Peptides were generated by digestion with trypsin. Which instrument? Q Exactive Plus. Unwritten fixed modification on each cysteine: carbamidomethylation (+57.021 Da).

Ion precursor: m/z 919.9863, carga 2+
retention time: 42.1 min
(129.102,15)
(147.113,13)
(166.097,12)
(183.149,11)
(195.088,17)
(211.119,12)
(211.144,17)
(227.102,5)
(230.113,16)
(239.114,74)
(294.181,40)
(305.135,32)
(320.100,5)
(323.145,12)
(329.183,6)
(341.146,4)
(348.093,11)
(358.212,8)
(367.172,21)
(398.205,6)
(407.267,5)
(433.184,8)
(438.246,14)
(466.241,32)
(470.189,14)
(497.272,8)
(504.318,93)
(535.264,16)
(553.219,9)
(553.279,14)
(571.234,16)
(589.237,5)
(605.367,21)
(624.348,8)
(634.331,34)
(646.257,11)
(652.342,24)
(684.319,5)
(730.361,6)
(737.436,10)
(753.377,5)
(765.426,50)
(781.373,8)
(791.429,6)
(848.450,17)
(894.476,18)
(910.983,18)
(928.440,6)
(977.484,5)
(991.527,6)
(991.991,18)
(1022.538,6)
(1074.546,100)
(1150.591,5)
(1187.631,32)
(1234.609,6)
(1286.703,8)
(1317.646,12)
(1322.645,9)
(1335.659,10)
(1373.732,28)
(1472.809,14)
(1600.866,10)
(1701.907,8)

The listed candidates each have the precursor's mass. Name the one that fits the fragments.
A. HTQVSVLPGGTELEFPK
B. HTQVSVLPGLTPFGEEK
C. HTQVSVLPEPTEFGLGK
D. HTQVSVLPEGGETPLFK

Answer: D
Matches (b and y ions) = 15 for A, 15 for B, 17 for C and 23 for D.

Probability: 0.99
Fragment matches:
| m/z | ion |
|---|---|
| 147.113 | y(1) |
| 294.181 | y(2) |
| 407.267 | y(3) |
| 504.318 | y(4) |
| 605.367 | y(5) |
| 791.429 | y(7) |
| 848.450 | y(8) |
| 1074.546 | y(10) |
| 1187.631 | y(11) |
| 1286.703 | y(12) |
| 1373.732 | y(13) |
| 1472.809 | y(14) |
| 1600.866 | y(15) |
| 1701.907 | y(16) |
| 239.114 | b(2) |
| 367.172 | b(3) |
| 466.241 | b(4) |
| 553.279 | b(5) |
| 652.342 | b(6) |
| 765.426 | b(7) |
| 991.527 | b(9) |
| 1234.609 | b(12) |
| 1335.659 | b(13) |
| 129.102 | y(1)-H2O |
| 535.264 | b(5)-H2O |
| 634.331 | b(6)-H2O |
| 1317.646 | b(13)-H2O |
| 211.119 | a(2) |
| 438.246 | a(4) |
| 624.348 | a(6) |
| 737.436 | a(7) |
| 910.983 | prec-H2O++ |
| 183.149 | LP-CO internal |
| 211.144 | LP internal |
| 227.102 | PE internal |
| 230.113 | TQ internal |
| 329.183 | TQV internal |
| 341.146 | PEGG internal |
| 358.212 | PLF internal |
| 470.189 | PEGGE internal |
| 571.234 | PEGGET internal |